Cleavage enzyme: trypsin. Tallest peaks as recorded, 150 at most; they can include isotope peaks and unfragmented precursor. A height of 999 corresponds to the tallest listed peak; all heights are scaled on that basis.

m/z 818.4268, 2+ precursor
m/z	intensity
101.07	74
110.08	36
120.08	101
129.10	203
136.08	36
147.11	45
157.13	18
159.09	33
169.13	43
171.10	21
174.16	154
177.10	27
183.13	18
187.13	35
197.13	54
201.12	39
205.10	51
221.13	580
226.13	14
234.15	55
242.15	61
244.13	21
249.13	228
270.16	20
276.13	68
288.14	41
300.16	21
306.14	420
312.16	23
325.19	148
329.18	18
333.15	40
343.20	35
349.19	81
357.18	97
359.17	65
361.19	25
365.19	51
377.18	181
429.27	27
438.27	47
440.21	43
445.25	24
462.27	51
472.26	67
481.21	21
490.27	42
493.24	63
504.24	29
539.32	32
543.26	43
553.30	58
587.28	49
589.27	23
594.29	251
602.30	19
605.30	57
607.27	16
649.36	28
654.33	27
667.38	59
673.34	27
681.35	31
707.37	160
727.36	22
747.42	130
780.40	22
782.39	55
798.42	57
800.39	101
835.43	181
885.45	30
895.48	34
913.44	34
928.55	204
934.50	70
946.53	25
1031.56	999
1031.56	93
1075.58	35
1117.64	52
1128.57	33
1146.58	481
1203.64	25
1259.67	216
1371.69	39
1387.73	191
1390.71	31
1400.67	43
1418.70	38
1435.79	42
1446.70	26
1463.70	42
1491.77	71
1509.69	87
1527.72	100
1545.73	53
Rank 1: TFGALDPVQITQMSK 99%
Modifications: none | Elemental formula: C72H118N18O23S | Calculated mass: 1634.8338 Da | Error: +3.2 ppm | Matched intensity: 67% | Backbone bonds with an ion: 13 of 14 | Order taken from the database: T1-F2
Peak identities:
147.11	y1
234.15	y2
365.19	y3
493.24	y4
594.29	y5
707.37	y6
835.43	y7
934.50	y8
1031.56	y9
1146.58	y10
1259.67	y11
1387.73	y13
249.13	b2
306.14	b3
377.18	b4
490.27	b5
605.30	b6
1128.57	y10-H2O
288.14	b3-H2O
359.17	b4-H2O
587.28	b6-H2O
221.13	a2
349.19	a4
169.13	internal PV-CO
177.10	internal FG-CO
197.13	internal PV
205.10	internal FG
242.15	internal QI
276.13	internal FGA
300.16	internal ALD
312.16	internal DPV
325.19	internal PVQ
343.20	internal QIT
357.18	internal GALD
438.27	internal PVQI
440.21	internal DPVQ
539.32	internal PVQIT
667.38	internal PVQITQ
101.07	immonium Q
120.08	immonium F